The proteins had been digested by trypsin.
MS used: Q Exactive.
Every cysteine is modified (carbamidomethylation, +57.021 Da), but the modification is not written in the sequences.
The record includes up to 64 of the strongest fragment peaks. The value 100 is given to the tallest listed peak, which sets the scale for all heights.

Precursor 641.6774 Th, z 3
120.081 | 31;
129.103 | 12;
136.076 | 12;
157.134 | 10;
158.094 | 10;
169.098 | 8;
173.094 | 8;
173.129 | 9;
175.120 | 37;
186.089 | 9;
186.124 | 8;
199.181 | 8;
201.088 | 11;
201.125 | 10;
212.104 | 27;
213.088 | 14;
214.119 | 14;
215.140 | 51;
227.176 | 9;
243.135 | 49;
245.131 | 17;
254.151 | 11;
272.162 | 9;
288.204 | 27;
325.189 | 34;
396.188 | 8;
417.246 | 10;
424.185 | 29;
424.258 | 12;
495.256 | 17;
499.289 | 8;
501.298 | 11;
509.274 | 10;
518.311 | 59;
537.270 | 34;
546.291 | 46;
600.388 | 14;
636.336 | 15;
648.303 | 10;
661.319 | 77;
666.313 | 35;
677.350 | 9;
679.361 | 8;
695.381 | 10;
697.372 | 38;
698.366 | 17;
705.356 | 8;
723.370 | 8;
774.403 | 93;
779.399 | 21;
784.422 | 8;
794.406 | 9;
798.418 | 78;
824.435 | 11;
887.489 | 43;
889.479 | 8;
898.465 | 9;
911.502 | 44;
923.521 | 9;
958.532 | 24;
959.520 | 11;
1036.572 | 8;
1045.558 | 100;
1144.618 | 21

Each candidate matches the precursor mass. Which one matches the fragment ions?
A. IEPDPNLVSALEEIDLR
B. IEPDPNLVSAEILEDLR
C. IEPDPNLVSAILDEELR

Answer: C

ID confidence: 99%
Peak labels: 158.09 [y(1)-NH3]; 175.12 [y(1)]; 199.18 [internal IL-CO]; 212.10 [internal PN]; 213.09 [internal PD]; 215.14 [a(2)]; 227.18 [internal IL]; 243.14 [b(2)]; 254.15 [internal SAI-H2O]; 272.16 [internal SAI]; 288.20 [y(2)]; 325.19 [internal PNL]; 417.25 [y(3)]; 424.19 [internal PDPN]; 424.26 [internal PNLV]; 537.27 [internal PDPNL]; 546.29 [y(4)]; 636.34 [internal PDPNLV]; 648.30 [b(6)-H2O]; 661.32 [y(5)]; 666.31 [b(6)]; 774.40 [y(6)]; 779.40 [b(7)]; 887.49 [y(7)]; 958.53 [y(8)]; 1045.56 [y(9)]; 1144.62 [y(10)]